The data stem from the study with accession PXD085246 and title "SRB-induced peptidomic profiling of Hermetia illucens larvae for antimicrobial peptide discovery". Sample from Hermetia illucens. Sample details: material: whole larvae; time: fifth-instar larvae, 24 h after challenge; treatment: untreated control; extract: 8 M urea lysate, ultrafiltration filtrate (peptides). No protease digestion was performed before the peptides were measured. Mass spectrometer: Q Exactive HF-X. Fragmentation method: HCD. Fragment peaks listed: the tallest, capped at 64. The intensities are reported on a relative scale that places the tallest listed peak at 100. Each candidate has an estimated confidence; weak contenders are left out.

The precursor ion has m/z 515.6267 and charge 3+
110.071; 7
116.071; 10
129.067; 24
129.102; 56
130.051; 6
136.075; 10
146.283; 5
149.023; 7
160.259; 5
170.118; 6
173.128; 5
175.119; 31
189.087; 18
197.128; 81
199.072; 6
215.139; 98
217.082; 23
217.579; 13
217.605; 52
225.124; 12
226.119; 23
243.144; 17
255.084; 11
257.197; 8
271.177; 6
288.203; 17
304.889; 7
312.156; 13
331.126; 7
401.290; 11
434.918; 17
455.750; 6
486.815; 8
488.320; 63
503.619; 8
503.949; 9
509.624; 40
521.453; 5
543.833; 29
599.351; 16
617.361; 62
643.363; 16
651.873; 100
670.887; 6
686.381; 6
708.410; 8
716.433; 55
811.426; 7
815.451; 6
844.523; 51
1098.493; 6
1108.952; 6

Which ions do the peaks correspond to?
651.873 is y(11)^2+; 215.139 is a(2); 488.320 is y(4); 617.361 is y(5); 716.433 is y(6); 844.523 is y(7); 509.624 is precursor-18^3+; 175.119 is y(1); 543.833 is y(9)^2+; 217.082 is internal SE; 189.087 is internal SE-28; 288.203 is y(2); 243.144 is internal NK; 434.918 is y(11)^3+; 599.351 is y(5)-18; 643.363 is y(11)-17^2+; 312.156 is b(3)-18; 225.124 is b(2)-18; 401.290 is y(3); 257.197 is internal KK; 486.815 is y(8)^2+; 708.410 is y(12)^2+; 331.126 is internal SEN; 811.426 is b(7)-18; 199.072 is internal SE-18; 271.177 is y(2)-17; 455.750 is b(8)-18^2+

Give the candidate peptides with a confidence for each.
EISENKKVESILR
P(correct): 0.99